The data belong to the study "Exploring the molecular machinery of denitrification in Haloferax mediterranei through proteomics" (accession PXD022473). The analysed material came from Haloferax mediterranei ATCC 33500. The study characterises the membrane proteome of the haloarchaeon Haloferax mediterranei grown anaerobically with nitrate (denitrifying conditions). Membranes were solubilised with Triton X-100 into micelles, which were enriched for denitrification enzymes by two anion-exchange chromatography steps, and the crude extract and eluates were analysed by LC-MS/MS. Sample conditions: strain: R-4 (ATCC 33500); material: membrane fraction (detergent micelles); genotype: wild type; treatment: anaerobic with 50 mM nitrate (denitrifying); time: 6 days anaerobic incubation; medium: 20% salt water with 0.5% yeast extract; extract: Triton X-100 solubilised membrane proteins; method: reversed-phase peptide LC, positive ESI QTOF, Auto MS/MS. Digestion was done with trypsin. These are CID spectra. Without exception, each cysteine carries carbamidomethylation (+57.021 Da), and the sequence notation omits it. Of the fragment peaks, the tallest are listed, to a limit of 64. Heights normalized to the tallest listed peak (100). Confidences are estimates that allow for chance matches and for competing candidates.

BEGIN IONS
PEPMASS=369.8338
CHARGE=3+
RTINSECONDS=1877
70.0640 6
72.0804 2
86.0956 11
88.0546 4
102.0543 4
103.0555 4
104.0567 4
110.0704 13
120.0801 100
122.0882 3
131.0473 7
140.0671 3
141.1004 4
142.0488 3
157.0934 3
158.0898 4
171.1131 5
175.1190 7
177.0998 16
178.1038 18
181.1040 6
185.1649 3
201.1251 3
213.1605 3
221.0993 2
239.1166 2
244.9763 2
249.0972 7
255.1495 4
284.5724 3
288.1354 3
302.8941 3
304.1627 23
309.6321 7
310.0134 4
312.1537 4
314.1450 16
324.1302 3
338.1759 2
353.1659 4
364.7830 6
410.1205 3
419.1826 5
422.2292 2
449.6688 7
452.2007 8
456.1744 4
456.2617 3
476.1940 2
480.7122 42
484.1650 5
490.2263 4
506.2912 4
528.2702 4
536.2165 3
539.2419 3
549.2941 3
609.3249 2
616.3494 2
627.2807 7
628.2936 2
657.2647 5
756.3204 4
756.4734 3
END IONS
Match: FGFEHADER
Assignment confidence: 99%
Mods: none
Calculated mass: 1106.4781 Da
Precursor mass error: +1.3 ppm
Share of listed intensity explained: 57%
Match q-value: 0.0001
From protein: N-acetyltransferase (E6P09_15510, A0A4P8PEE4)
Protein's organism: Haloferax mediterranei
Neutral mass: 1106.480 Da
Order taken from the database: none
Interpreted peaks: 175.12 is y1, 304.16 is y2, 419.18 is y3, 490.23 is y4, 627.28 is y5, 314.15 is y5^2+, 756.32 is y6, 452.20 is y7^2+, 480.71 is y8^2+, 309.63 is b5^2+, 158.09 is y1-NH3, 177.10 is a2, 324.13 is int HAD, 102.05 is imm. E, 110.07 is imm. H, 120.08 is imm. F